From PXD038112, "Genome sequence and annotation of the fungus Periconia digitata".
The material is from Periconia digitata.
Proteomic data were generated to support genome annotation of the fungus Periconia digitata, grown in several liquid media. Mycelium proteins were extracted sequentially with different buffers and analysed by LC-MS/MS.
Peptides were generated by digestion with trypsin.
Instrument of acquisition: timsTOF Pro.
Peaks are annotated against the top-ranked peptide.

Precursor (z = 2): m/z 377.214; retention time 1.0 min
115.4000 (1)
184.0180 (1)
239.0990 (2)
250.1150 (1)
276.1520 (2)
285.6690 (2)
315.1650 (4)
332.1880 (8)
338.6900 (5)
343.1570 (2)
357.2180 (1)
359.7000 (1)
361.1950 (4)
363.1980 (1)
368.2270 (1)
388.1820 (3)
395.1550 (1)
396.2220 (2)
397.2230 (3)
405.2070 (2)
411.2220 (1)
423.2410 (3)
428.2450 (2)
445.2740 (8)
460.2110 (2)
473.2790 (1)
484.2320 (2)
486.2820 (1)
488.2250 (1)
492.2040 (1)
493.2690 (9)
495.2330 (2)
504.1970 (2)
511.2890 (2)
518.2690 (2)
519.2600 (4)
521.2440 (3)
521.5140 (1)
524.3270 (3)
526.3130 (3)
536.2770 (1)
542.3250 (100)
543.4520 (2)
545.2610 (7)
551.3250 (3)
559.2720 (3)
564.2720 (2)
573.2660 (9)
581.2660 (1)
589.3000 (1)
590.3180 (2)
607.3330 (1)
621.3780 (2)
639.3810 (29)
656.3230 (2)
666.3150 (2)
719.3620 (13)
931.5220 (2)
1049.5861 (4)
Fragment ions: 332.1880 = y3 +NAK, 445.2740 = y4 +I, 542.3250 = y5 +P, 639.3810 = y6 +P, 536.2770 = b5, 315.1650 = y3-NH3, 428.2450 = y4-NH3, 405.2070 = b4-NH3, 518.2690 = b5-H2O, 589.3000 = b6-H2O, 396.2220 = int PINA, 493.2690 = int PPINA
Sequences that fit:
1. NPPINAK: confident
Modified residues: none
Molecular formula: C33H56N10O10
Calculated monoisotopic mass: 752.4181 Da
Cleavages seen: 5 of 6
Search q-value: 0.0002
From protein: ATP synthase subunit K, mitochondrial (PDIGIT_LOCUS10262, A0A9W4UMX0)
Neutral mass: 752.413 Da
Order not fixed by the main ion series: A6-K7